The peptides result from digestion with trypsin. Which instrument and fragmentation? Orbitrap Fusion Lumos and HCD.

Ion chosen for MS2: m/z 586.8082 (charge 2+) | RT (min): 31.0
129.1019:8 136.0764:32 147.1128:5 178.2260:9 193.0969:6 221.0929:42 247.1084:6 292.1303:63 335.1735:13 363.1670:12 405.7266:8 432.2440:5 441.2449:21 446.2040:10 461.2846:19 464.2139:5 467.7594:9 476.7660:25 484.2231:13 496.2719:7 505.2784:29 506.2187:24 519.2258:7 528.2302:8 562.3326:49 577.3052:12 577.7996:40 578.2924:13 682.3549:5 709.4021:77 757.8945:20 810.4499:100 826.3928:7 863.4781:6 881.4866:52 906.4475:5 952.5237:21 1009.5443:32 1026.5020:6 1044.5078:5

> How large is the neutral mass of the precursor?
In daltons, 1171.602, from (m/z − 1.00728) × 2.

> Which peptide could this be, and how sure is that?
YGAATFTSARK
Estimated probability: 99%

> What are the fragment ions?
ion	m/z
y7	810.4499
y6	709.4021
b3	292.1303
y8	881.4866
y5	562.3326
b2	221.0929
p-H2O²⁺	577.7996
y10	1009.5443
immonium Y	136.0764
y10²⁺	505.2784
y9²⁺	476.7660
y9	952.5237
y8²⁺	441.2449
y4	461.2846
a4	335.1735
p-NH3²⁺	578.2924
b4	363.1670
b5-H2O	446.2040
y9-H2O²⁺	467.7594
y1-H2O	129.1019
y7²⁺	405.7266
y10-H2O²⁺	496.2719
b10	1026.5020
a2	193.0969
y8-H2O	863.4781
y8-H2O²⁺	432.2440
y1	147.1128
b5	464.2139

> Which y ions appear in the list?
y1, y4, y5, y6, y7, y8, y9 and y10.

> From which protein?
Alpha-2-macroglobulin (A2M, Q7SIH1, Bos taurus), residues 1301 to 1311.

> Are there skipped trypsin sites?
missed=1; after R10.

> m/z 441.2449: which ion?
The peak at m/z 441.2449 is y8²⁺: the last 8 residues (ATFTSARK), charge 2+.